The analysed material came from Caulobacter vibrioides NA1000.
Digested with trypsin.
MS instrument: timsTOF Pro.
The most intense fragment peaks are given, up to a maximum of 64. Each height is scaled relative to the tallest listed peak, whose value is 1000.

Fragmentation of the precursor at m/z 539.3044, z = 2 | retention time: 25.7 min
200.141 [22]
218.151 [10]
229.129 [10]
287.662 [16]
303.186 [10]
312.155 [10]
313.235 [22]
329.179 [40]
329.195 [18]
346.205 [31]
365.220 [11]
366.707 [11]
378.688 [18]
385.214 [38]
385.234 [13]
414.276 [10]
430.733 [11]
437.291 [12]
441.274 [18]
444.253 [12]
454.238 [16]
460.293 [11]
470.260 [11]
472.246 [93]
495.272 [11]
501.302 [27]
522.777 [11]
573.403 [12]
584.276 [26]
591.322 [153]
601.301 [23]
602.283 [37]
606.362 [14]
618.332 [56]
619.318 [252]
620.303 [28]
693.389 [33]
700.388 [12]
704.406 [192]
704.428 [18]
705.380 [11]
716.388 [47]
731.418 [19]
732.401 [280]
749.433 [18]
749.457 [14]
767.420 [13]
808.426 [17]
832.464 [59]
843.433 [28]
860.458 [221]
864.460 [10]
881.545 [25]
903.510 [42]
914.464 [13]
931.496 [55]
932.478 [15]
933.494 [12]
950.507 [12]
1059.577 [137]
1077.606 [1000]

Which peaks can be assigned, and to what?
218.15 y2
346.21 y3
606.36 y5
693.39 y6
808.43 y7
385.21 b3
472.25 b4
619.32 b5
732.40 b6
366.71 b6(2+)
860.46 b7
430.73 b7(2+)
931.50 b8
329.18 y3-17
903.51 y8-18
454.24 b4-18
601.30 b5-18
602.28 b5-17
843.43 b7-17
914.46 b8-17
444.25 a4
591.32 a5
704.41 a6
832.46 a7
1077.61 prec

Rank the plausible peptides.
RIDSFIQAK (0.99)

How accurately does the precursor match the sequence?
The error is -3.3 ppm, given a calculated m/z of 539.3062.

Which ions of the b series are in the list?
b3, b4, b5, b6, b7 and b8.